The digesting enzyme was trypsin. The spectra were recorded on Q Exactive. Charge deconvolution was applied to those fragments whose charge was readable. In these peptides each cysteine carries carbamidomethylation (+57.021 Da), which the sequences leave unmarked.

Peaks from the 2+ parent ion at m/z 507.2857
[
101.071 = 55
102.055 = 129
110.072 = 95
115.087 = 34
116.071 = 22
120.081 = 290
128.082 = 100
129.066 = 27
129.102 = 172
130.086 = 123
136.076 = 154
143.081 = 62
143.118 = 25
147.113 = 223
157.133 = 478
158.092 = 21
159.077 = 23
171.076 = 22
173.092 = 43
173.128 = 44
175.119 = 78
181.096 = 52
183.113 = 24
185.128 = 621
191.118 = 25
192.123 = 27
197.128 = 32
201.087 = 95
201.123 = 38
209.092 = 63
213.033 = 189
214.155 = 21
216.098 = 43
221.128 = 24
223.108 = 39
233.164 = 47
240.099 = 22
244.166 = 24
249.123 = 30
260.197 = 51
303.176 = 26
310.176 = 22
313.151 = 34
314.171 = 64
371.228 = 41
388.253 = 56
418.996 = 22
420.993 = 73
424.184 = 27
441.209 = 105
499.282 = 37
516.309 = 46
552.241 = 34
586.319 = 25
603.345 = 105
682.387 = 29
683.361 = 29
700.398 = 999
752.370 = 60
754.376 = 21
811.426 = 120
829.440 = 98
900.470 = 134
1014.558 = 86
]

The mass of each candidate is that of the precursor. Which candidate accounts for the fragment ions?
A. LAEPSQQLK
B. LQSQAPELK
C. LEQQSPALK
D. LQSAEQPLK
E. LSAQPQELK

A = LAEPSQQLK. Matched b and y ions: 11 for A, 4 for B, 4 for C, 4 for D and 5 for E.

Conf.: confident, 99%
Interpreted peaks:
- y_1+, 147.11
- y_2+, 260.20
- y_3+, 388.25
- y_4+, 516.31
- y_5+, 603.35
- y_6+, 700.40
- y_7+, 829.44
- y_8+, 900.47
- b_2+, 185.13
- b_3+, 314.17
- b_7+, 754.38
- y_1-H2O+, 129.10
- y_1-NH3+, 130.09
- y_3-NH3+, 371.23
- y_4-NH3+, 499.28
- y_5-NH3+, 586.32
- y_6-H2O+, 682.39
- y_7-H2O+, 811.43
- a_2+, 157.13
- internal AE-CO, 173.09
- internal AE, 201.09
- internal SQ, 216.10
- internal PSQ, 313.15
- internal PSQQ, 441.21
- imm(Q), 101.07
- imm(E), 102.06